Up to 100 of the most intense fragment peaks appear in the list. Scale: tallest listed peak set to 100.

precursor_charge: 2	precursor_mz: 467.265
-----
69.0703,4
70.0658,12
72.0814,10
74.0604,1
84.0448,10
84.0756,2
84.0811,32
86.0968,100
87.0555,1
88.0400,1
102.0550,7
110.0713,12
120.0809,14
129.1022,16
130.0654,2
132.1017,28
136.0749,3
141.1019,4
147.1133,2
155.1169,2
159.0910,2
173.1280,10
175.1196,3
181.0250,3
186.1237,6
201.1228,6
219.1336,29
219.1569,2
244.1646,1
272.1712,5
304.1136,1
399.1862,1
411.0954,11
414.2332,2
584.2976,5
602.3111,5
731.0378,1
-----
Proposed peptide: [Carbamidomethyl]-KLDSTISL
Conf.: 0.60
Close rivals: KLD[Carbamidomethyl]STISL [0.15]; K[Carbamidomethyl]LDSTISL [0.15]
The fragments leave the site open.
Source protein: SLPTX16 (A0A646QCL1); Observed mass: 932.515 Da
Ions assigned for the first candidate: 86.0968 is Imm-L/I, 84.0811 is Imm-K-17, 219.1336 is y2, 132.1017 is y1, 186.1237 is b1, 201.1228 is y2-18, 602.3111 is b5, 584.2976 is b5-18, 414.2332 is b3, 74.0604 is Imm-T, 88.0400 is Imm-D, 304.1136 is internal DST

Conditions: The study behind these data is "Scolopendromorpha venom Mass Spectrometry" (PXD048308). About 5 ug whole venom digested with an all-in-one trypsin kit, spiked with digested E. coli standard proteins; nanoLC C18 60 min gradient, Q Exactive HF data-dependent top-20 HCD, positive mode. Sample details: organism: Hemiscolopendra marginata; material: whole venom; extract: tryptic digest with spiked E. coli protein standards. The protein sample was treated with trypsin for digestion. The mass spectrometer was Q Exactive HF.